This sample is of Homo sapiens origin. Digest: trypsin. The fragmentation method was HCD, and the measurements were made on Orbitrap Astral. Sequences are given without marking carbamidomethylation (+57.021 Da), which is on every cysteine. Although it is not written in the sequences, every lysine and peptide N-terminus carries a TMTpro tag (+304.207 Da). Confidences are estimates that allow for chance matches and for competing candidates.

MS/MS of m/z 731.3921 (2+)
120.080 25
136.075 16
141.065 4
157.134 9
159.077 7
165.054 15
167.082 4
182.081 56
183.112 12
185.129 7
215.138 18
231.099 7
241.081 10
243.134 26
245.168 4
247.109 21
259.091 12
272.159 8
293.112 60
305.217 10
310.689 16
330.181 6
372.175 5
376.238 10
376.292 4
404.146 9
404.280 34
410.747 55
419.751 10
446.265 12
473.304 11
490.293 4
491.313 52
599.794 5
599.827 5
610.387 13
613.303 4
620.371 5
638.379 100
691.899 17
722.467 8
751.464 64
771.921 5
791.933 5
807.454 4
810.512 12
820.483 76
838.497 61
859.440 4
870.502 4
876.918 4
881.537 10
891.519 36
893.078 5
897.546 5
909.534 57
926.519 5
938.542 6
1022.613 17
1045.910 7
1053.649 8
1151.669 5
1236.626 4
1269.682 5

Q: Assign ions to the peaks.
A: y1 +Y = 182.081, b1 +V = 404.280, b2 +S = 491.313, b3 +F = 638.379, b4 +L = 751.464, b5 +S = 838.497, b6 +A = 909.534, b7 +L = 1022.613, b8 +E = 1151.669, y2-H2O = 293.112, b2-H2O = 473.304, b3-H2O = 620.371, b5-H2O = 820.483, b6-H2O = 891.519, a1 = 376.292, a3 = 610.387, a6 = 881.537, internal SA-H2O = 141.065, internal AL-CO = 157.134, internal SA = 159.077, internal AL = 185.129, internal LE-CO = 215.138, internal EE-CO = 231.099, internal EE-H2O = 241.081, internal LE = 243.134, internal EE = 259.091, internal LSA = 272.159, internal LEE = 372.175, Imm-F = 120.080, Imm-Y = 136.075

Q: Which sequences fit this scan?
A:
- VSFLSALEEY 99%

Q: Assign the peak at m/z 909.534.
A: Peak at m/z 909.534, assigned b6: the first 6 residues (VSFLSA), charge 1+.

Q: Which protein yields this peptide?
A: Apolipoprotein A-I (APOA1, P02647), residues 251 to 260.

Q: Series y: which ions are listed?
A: y1.